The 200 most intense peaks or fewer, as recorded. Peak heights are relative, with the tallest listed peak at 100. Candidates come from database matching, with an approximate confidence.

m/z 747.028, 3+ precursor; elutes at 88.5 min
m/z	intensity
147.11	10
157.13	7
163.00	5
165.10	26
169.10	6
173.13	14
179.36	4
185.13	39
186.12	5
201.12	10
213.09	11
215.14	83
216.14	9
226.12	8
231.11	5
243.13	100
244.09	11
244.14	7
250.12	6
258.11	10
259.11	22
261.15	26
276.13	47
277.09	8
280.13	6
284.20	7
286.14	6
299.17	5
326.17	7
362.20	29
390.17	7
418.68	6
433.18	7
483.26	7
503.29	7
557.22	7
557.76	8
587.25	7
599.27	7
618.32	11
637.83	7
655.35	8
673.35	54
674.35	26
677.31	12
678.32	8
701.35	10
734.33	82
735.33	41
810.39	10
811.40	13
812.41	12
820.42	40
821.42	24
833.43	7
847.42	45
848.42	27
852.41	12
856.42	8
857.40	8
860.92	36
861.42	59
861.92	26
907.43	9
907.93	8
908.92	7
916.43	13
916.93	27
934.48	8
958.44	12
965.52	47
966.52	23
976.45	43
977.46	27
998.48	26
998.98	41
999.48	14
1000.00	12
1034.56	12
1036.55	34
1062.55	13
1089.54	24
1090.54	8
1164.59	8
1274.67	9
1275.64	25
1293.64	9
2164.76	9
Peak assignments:
147.11	y1 +K
261.15	y2 +N
362.20	y3 +T
677.31	y6 +GEE
734.33	y7 +G
847.42	y8 +I
976.45	y9 +E
1089.54	y10 +L
1275.64	y11 +K[Carboxymethyl]
861.42	y15^2
998.98	y17^2 +FQ
243.13	b2 +LE
810.39	b14^2
958.44	y9-H2O
852.41	y15-H2O^2
916.43	y16-H2O^2
916.93	y16-NH3^2
215.14	a2
244.09	int(GGE)
276.13	int(FQ)
216.14	a2 M+1
244.14	b2 M+1
678.32	y6 M+1
735.33	y7 M+1
848.42	y8 M+1
861.92	y15^2 M+1
977.46	y9 M+1
999.48	y17^2 M+1
1090.54	y10 M+1
Possible sequences:
* LEFQTSEEK[Carboxymethyl]LEIGGEETNK, more likely than not, 75%
Observed mass: 2238.062 Da

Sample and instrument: Conditions of this sample: organism: Bdellovibrio bacteriovorus; material: cells; extract: whole cell extract; method: Q Exactive, HCD, 120 min gradient. The digestion used trypsin. Precursor fragmentation: HCD.